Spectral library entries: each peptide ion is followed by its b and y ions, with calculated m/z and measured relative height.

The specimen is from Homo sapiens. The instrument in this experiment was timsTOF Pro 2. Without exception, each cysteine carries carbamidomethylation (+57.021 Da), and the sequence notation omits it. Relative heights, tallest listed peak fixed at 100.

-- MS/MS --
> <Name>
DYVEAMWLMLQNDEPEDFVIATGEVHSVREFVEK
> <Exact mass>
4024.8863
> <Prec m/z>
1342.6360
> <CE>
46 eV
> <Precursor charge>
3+
709.286=68 b6
794.410=89 y14 2+
895.365=51 b7
974.020=85 y17 2+
1008.450=62 b8
1139.490=54 b9
1144.582=46 y20 2+
1252.574=31 b10
1323.638=100 y23 2+
1387.667=46 y24 2+

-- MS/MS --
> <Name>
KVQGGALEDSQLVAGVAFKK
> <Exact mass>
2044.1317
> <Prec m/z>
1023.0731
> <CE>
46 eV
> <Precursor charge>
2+
493.313=90 y4
592.382=100 y5
649.403=95 y6
819.509=43 y8
898.463=83 b9
932.593=81 y9

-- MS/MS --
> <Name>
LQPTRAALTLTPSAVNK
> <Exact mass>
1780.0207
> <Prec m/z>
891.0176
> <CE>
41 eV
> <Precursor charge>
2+
431.261=68 y4
615.346=100 y6
738.426=50 b7
851.510=74 b8
1043.609=21 y10
1065.641=65 b10
1166.689=78 b11
1185.684=44 y12

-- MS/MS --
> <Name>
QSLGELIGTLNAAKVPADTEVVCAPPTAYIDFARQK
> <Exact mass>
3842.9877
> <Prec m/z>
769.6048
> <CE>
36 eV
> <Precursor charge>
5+
329.182=9 b3
502.310=13 y4
515.246=13 b5
628.330=24 b6
649.378=11 y5
655.349=17 y11 2+
698.893=14 b14 2+
703.875=100 y12 2+
739.394=16 y13 2+
741.414=9 b7
748.428=17 b15 2+
764.405=32 y6
798.436=9 b8
819.409=43 y14 2+
868.943=18 y15 2+
877.489=20 y7
889.986=16 b18 2+
899.483=10 b9
918.477=27 y16 2+
940.510=16 b19 2+
982.999=16 y17 2+
1005.031=15 b20 2+
1040.552=11 y8
1111.589=11 y9
1126.610=11 b11
1175.081=19 y21 2+
1268.684=8 b13
1309.690=13 y11
1324.181=13 y24 2+
1359.700=8 y25 2+
1396.779=2 b14
1406.743=8 y12
1495.848=12 b15

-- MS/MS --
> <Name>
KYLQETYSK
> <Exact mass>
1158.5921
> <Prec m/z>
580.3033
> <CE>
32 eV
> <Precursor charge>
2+
397.208=62 y3
405.250=46 b3
498.256=53 y4
627.298=64 y5
662.351=55 b5
755.357=42 y6
763.398=49 b6
868.441=100 y7
926.462=28 b7
1013.494=27 b8
1031.504=39 y8

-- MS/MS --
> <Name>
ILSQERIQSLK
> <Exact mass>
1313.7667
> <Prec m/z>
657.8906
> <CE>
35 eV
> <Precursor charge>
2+
347.229=100 y3
727.410=50 b6
744.473=55 y6
840.494=59 b7
968.552=50 b8
1001.574=65 y8
1055.584=51 b9
1088.606=46 y9
1168.668=64 b10
1201.690=59 y10